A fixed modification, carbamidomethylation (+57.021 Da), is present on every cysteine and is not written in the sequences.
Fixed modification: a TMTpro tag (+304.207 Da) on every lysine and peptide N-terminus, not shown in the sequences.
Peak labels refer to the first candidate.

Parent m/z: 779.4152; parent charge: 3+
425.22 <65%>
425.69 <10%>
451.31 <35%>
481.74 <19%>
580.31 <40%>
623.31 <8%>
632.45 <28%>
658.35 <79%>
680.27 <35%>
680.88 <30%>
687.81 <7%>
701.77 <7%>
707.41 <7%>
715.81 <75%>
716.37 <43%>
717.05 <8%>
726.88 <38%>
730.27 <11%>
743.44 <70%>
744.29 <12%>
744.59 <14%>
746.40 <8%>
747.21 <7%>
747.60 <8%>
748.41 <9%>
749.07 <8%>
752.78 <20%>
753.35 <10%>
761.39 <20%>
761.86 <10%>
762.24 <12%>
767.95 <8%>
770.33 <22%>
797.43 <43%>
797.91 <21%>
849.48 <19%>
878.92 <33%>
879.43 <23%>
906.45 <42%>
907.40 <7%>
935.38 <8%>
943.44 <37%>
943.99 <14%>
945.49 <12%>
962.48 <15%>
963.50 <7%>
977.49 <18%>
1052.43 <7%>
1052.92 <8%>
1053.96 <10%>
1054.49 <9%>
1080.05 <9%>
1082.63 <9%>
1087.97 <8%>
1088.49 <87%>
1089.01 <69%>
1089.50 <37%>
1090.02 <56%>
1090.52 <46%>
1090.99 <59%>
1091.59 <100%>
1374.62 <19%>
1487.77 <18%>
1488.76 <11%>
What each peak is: b4^2 (425.22), y1 (451.31), b5^2 (481.74), y2 (580.31), b7^2 (623.31), b8^2 (680.27), y8^2 (687.81), b9^2 (715.81), y3 (743.44), y3 iso1 (744.29), b10^2 (797.43), b4 (849.48), b11^2 (878.92), y4 (906.45), y4 iso1 (907.40), b12^2 (943.44), b5-NH3 (945.49), b5 (962.48), b5 iso1 (963.50), y5 (977.49), y6 (1091.59), y8 (1374.62), y9 (1487.77), y9 iso1 (1488.76)
Peptide candidates:
1. CRLDLPWNAYYEK, near certain, 99%
Elemental formula: C95[13C]14H164N22[15N]4O28S
Monoisotopic mass: 2335.2280 Da
Error: -1.8 ppm
Intensity explained: 45%
Backbone bonds with an ion: 8 of 12
Protein: Myo-inositol 2-dehydrogenase (KY5_0161c, A0A291Q0G0)
Organism: Streptomyces formicae
Observed mass: 2335.224 Da
Order taken from the database: C1-D4, P6-W7

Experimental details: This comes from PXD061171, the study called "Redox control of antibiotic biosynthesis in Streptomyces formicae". The sample was prepared from Streptomyces formicae. Experimental condition: material: whole-cell biomass; medium: SFM agar; time: 5 days growth. Digest: trypsin. Spectra were acquired by CID fragmentation; the instrument was Orbitrap Eclipse. Fragment masses are of low resolution, good to about 0.5 m/z.